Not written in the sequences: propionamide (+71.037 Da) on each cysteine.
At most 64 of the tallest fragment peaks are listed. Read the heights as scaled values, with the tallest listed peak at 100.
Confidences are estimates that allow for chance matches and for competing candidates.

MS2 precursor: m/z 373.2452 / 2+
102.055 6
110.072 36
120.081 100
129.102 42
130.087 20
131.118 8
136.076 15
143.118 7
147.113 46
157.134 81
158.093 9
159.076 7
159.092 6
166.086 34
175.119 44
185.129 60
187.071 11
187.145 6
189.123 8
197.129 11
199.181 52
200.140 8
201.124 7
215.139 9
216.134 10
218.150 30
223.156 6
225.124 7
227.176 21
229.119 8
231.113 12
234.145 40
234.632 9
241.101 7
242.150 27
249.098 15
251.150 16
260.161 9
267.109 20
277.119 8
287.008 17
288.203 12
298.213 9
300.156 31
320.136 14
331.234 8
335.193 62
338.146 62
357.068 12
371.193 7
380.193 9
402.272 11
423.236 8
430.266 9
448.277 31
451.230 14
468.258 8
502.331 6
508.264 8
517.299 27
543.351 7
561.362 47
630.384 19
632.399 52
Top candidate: LALLTSK
Probability: 98%
Modifications: none; Monoisotopic mass: 744.4745 Da; Share of listed intensity explained: 38%; Order taken from the database: none
Peak identities:
102.055 6 unknown
110.072 36 unknown
120.081 100 unknown
129.102 42 y(1)-H2O+
130.087 20 y(1)-NH3+
131.118 8 unknown
136.076 15 unknown
143.118 7 unknown
147.113 46 y(1)+
157.134 81 a(2)+
158.093 9 unknown
159.076 7 unknown
159.092 6 unknown
166.086 34 unknown
175.119 44 unknown
185.129 60 b(2)+
187.071 11 unknown
187.145 6 unknown
189.123 8 unknown
197.129 11 unknown
199.181 52 unknown
200.140 8 unknown
201.124 7 unknown
215.139 9 unknown
216.134 10 y(2)-H2O+
218.150 30 unknown
223.156 6 unknown
225.124 7 unknown
227.176 21 unknown
229.119 8 unknown
231.113 12 unknown
234.145 40 y(2)+
234.632 9 unknown
241.101 7 unknown
242.150 27 unknown
249.098 15 unknown
251.150 16 unknown
260.161 9 unknown
267.109 20 unknown
277.119 8 unknown
287.008 17 unknown
288.203 12 unknown
298.213 9 b(3)+
300.156 31 unknown
320.136 14 unknown
331.234 8 unknown
335.193 62 y(3)+
338.146 62 unknown
357.068 12 unknown
371.193 7 unknown
380.193 9 unknown
402.272 11 unknown
423.236 8 unknown
430.266 9 y(4)-H2O+
448.277 31 y(4)+
451.230 14 unknown
468.258 8 unknown
502.331 6 unknown
508.264 8 unknown
517.299 27 unknown
543.351 7 y(5)-H2O+
561.362 47 y(5)+
630.384 19 unknown
632.399 52 y(6)+

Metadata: For digestion, trypsin was used. Data were collected on Q Exactive.